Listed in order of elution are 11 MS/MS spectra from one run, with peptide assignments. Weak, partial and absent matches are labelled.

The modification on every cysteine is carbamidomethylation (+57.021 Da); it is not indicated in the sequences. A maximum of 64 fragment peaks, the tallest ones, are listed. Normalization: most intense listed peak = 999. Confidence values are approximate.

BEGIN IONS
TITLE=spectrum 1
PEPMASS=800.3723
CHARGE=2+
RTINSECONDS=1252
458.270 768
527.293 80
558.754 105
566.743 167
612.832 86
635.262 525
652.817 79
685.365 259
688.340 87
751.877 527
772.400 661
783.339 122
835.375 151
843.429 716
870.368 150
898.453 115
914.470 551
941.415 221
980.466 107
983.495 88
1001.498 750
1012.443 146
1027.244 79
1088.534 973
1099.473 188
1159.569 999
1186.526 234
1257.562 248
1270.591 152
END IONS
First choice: TLQASSAASSAS(ph)PVSR
Probability: 95%
PTMs: phosphorylation on S12; Calculated monoisotopic mass: 1598.7301 Da; Mass error: -0.1 ppm; Matched intensity: 76%; Protein match: DNA repair protein XRCC1 (XRCC1, P18887); Specificity: one end was not made by the enzyme
Fragment matches: [(458.270, "y4"), (527.293, "y5-H3PO4"), (685.365, "y7-H3PO4"), (772.400, "y8-H3PO4"), (783.339, "y7"), (843.429, "y9-H3PO4"), (870.368, "y8"), (914.470, "y10-H3PO4"), (941.415, "y9"), (1001.498, "y11-H3PO4"), (1012.443, "y10"), (1088.534, "y12-H3PO4"), (1099.473, "y11"), (1159.569, "y13-H3PO4"), (1186.526, "y12"), (1257.562, "y13")]

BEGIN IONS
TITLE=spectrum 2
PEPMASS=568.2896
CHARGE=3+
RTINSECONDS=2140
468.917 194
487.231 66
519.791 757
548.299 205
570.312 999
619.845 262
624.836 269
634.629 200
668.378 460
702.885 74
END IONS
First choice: SLS(ph)PVTPSESLPRPR
Probability: 85%
PTMs: phosphorylation on S3; Calculated monoisotopic mass: 1701.8451 Da; Mass error: +1.1 ppm; Matched intensity: 73%; Protein match: CXXC-type zinc finger protein 1 (CXXC1, Q9P0U4); Specificity: one end was not made by the enzyme
Fragment matches: [(519.791, "y9^2"), (570.312, "y10^2"), (619.845, "y11^2"), (668.378, "y12^2"), (702.885, "y13-H3PO4^2")]

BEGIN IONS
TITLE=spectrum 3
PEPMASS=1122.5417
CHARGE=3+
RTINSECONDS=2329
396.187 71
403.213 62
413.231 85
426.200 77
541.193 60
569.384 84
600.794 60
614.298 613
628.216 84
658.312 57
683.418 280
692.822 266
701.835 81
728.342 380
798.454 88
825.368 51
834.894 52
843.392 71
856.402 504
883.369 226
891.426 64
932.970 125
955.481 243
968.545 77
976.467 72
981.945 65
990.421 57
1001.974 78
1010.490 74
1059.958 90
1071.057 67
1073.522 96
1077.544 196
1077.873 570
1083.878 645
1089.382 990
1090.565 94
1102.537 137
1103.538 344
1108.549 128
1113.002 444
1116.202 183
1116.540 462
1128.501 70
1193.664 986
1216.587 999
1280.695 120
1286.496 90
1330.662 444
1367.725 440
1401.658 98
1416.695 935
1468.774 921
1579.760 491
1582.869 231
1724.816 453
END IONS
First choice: QRQPPGTQQSHSS(ph)PGEITSSPQGLDNPALLR via the M+2 peak
Probability: 60%
Runners-up: QRQPPGTQQSHS(ph)SPGEITSSPQGLDNPALLR via the M+2 peak (15%); QRQPPGTQQS(ph)HSSPGEITSSPQGLDNPALLR via the M+2 peak (5%)
Protein match: Protein DDI1 homolog 2 (DDI2, Q5TDH0)
Fragment matches (best match): [(413.231, "b3"), (569.384, "y5"), (614.298, "b11-H2O^2"), (658.312, "b12-NH3^2"), (683.418, "y6"), (798.454, "y7"), (883.369, "b16-NH3^2"), (968.545, "y9"), (990.421, "b18-NH3^2"), (1108.549, "b10"), (1116.202, "parent-NH3^3"), (1116.540, "parent-NH3^3+i"), (1193.664, "y11"), (1280.695, "y12"), (1367.725, "y13"), (1401.658, "b13-H3PO4"), (1468.774, "y14")]

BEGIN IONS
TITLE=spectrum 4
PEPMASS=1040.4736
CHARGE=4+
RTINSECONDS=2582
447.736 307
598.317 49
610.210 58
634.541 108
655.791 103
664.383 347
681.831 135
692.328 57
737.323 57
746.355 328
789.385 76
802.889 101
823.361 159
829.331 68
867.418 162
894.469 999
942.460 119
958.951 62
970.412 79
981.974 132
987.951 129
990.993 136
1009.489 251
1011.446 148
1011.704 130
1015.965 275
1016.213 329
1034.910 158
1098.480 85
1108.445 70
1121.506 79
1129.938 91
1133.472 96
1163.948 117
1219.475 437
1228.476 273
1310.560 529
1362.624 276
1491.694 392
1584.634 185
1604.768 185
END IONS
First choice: KPS(ph)GLN(deam)GEASKSQEMVHLVNKESSETPDQFMTADETR
Probability: 25%
Runners-up: KPSGLNGEASKSQEMVHLVNKESSET(ph)PDQFMTADETR via the M+1 peak (10%)
Fragment matches (best match): [(655.791, "y11^2"), (692.328, "y6"), (823.361, "y7"), (970.412, "y8"), (987.951, "b18^2"), (1015.965, "parent-H3PO4^4"), (1016.213, "parent-H3PO4^4+i"), (1098.480, "y9"), (1133.472, "b11-NH3"), (1310.560, "y11")]

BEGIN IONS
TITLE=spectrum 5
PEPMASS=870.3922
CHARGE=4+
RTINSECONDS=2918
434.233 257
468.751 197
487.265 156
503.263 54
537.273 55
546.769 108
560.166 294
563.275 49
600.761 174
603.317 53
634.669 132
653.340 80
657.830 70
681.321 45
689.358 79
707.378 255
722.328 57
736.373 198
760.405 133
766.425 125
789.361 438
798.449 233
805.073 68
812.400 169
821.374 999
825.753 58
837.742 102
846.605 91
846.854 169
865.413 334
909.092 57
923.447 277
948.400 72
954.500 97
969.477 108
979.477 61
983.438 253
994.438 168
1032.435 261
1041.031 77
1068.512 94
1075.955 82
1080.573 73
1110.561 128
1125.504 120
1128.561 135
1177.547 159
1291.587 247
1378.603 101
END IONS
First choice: RPPSQSLTSSSLSSPDIFDSPS(ph)PEEDKEEHI
Probability: 75%
Runners-up: RPPSQSLTSSSLSSPDIFDS(ph)PSPEEDKEEHI (15%)
Protein match: SH3 domain-containing kinase-binding protein 1 (SH3KBP1, Q96B97)
Fragment matches (best match): [(434.233, "b8^2"), (468.751, "b9-H2O^2"), (653.340, "b6"), (766.425, "b7"), (954.500, "b9"), (983.438, "y17-H3PO4^2"), (1032.435, "y17^2"), (1075.955, "y18^2"), (1110.561, "b11-H2O"), (1125.504, "y9"), (1128.561, "b11"), (1177.547, "b22^2"), (1291.587, "y11-H3PO4"), (1378.603, "y12-H3PO4")]

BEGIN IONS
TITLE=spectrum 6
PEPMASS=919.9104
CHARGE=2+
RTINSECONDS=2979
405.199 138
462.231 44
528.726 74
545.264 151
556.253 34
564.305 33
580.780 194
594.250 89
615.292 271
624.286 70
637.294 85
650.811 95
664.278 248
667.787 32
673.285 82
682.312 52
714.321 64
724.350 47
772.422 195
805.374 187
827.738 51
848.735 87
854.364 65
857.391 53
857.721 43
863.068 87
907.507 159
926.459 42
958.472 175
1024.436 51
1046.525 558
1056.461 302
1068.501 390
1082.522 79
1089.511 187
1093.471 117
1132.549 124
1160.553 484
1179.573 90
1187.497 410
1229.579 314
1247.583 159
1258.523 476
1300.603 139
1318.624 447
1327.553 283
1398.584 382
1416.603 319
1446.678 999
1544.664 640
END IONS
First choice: YAGALRAS(ph)GEMASAQYI
Probability: 55%
Fragment matches: [(528.726, "b10^2"), (545.264, "b11-H3PO4^2"), (580.780, "b12-H3PO4^2"), (594.250, "b11^2"), (624.286, "b13-H3PO4^2"), (664.278, "b13-H2O^2"), (673.285, "b13^2"), (772.422, "b8-H3PO4"), (805.374, "b16-H3PO4^2"), (854.364, "b16^2"), (958.472, "b10-H3PO4"), (1056.461, "b10"), (1089.511, "b11-H3PO4"), (1160.553, "b12-H3PO4"), (1187.497, "b11"), (1247.583, "b13-H3PO4"), (1258.523, "b12"), (1318.624, "b14-H3PO4"), (1327.553, "b13-H2O"), (1398.584, "b14-H2O"), (1416.603, "b14"), (1446.678, "b15-H3PO4"), (1544.664, "b15")]

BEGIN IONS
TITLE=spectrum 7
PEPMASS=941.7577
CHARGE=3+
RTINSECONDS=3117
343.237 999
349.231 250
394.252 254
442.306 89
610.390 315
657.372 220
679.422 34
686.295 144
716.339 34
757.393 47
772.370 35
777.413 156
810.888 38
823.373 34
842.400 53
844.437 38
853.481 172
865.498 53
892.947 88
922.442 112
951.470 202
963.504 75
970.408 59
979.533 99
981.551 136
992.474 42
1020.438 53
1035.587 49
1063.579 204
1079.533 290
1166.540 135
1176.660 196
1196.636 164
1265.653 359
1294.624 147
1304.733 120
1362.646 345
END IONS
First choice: KPPAPPS(ph)PVQSQS(ph)PSTNWS(ph)PAVPVK
Probability: 85%
Runners-up: KPPAPPS(ph)PVQSQSPS(ph)TNWS(ph)PAVPVK (10%)
PTMs: phosphorylation on S7, phosphorylation on S13 and phosphorylation on S19; Calculated monoisotopic mass: 2822.2483 Da; Mass error: +1.1 ppm; Matched intensity: 66%; Protein match: Serine/arginine repetitive matrix protein 1 (SRRM1, Q8IYB3)
Fragment matches (best match): [(343.237, "y3"), (394.252, "b4"), (442.306, "y4"), (610.390, "y6"), (657.372, "b7-H3PO4"), (679.422, "y7-H3PO4"), (686.295, "int. PPS(ph)PVQ"), (716.339, "y13-H3PO4^2"), (853.481, "b9-H3PO4"), (865.498, "y8-H3PO4"), (951.470, "b9"), (979.533, "y9-H3PO4"), (981.551, "b10-H3PO4"), (1079.533, "b10"), (1166.540, "b11"), (1196.636, "b12-H3PO4"), (1294.624, "b12"), (1362.646, "y12")]

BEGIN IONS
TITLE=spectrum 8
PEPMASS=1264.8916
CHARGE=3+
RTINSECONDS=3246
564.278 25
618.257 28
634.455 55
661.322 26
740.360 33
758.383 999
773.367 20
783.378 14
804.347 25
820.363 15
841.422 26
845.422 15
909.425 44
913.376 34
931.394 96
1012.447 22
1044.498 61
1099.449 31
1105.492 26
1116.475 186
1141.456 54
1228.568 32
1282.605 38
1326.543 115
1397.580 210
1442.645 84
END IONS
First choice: GQPGNAYDGAGQPSAAYLSM(ox)SQGAVANANST(ph)PPPYER via the M+2 peak
Probability: 40%
Runners-up: GQPGNAYDGAGQPSAAYLSM(ox)SQGAVANANS(ph)TPPPYER via the M+2 peak (5%); GQPGNAYDGAGQPSAAYLS(ph)M(ox)SQGAVANANSTPPPYER via the M+2 peak (5%); GQPGNAYDGAGQPSAAYLSM(ox)S(ph)QGAVANANSTPPPYER via the M+2 peak (5%)
Fragment matches (best match): [(564.278, "y4"), (618.257, "int. PGNAYD"), (661.322, "y5"), (758.383, "y6"), (841.422, "y7-H3PO4"), (913.376, "b10-H2O"), (931.394, "b10"), (1044.498, "y20-H3PO4^2"), (1099.449, "b12-NH3"), (1116.475, "b12"), (1442.645, "b16")]

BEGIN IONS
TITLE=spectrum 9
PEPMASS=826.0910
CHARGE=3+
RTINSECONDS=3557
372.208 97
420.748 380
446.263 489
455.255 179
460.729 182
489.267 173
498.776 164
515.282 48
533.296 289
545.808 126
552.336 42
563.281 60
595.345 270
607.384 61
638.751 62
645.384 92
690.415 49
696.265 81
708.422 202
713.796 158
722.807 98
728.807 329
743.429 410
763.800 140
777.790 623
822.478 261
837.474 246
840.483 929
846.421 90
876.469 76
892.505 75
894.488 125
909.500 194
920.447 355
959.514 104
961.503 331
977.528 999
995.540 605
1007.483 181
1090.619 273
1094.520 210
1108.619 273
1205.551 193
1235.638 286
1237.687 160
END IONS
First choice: no reliable match

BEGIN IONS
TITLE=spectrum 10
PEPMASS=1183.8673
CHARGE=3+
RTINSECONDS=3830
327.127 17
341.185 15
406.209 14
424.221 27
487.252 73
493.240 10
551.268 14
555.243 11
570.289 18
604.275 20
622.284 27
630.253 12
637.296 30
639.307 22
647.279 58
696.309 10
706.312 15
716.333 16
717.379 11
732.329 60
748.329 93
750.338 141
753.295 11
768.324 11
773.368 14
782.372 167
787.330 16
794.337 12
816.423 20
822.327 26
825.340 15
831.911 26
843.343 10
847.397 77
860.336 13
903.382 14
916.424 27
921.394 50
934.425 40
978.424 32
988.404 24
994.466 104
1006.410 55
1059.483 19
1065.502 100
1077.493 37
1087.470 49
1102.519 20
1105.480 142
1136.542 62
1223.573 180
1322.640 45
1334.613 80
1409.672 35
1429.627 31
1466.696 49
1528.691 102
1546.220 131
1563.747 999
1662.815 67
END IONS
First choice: VTVCDMAQ(deam)VPLEDESVDVAVFCLS(ph)LMGTNIR
Probability: 25%
Runners-up: VTVCDMAQVPLEDESVDVAVFCLS(ph)LMGTNIR via the M+1 peak (15%); EMQMNEAKIAECLQTISDLETECLDLRT(ph)K (10%); VTVCDMAQVPLEDESVDVAVFCLS(ph)LMGTN(deam)IR (10%)
Fragment matches (best match): [(696.309, "y11^2"), (988.404, "b9-NH3"), (1322.640, "y23^2")]

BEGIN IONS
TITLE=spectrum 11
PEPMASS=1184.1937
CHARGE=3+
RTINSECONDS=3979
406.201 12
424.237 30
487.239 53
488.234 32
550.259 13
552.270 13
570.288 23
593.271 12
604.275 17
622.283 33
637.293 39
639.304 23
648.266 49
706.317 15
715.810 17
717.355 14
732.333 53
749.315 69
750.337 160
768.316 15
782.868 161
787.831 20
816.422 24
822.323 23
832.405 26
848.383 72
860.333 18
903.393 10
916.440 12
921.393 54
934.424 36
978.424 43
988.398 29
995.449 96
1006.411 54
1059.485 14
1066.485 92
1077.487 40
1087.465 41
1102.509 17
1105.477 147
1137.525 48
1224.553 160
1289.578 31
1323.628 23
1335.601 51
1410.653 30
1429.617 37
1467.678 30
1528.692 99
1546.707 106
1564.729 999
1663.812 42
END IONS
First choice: QLRAS(ph)HLGNELEGTEELCCVAELDNPMQQK via the M+1 peak
Probability: 40%
Runners-up: QLRASHLGNELEGT(ph)EELCCVAELDNPMQQK via the M+1 peak (5%); IGWSLDSCSTQLGEEPFSYGYGGT(ph)GKKSTNSR via the M+1 peak (5%)
Fragment matches (best match): [(487.239, "y8^2"), (706.317, "b12-NH3^2"), (787.831, "y13-H2O^2"), (1059.485, "b18^2"), (1102.509, "y9"), (1224.553, "b21^2"), (1410.653, "b12-H2O"), (1467.678, "b13-H2O")]

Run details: Sample from Homo sapiens. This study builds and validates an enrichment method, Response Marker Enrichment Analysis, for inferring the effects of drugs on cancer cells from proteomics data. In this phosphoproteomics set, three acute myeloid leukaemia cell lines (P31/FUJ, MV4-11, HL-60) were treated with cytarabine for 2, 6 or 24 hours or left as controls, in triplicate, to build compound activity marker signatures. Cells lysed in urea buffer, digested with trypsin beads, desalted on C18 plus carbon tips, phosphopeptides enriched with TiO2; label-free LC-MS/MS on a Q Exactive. Experimental condition: strain: HL-60; material: acute myeloid leukaemia cell line cells; health: acute myeloid leukaemia; extract: phosphopeptide enrichment (TiO2). Digestion: trypsin. Instrument: Q Exactive.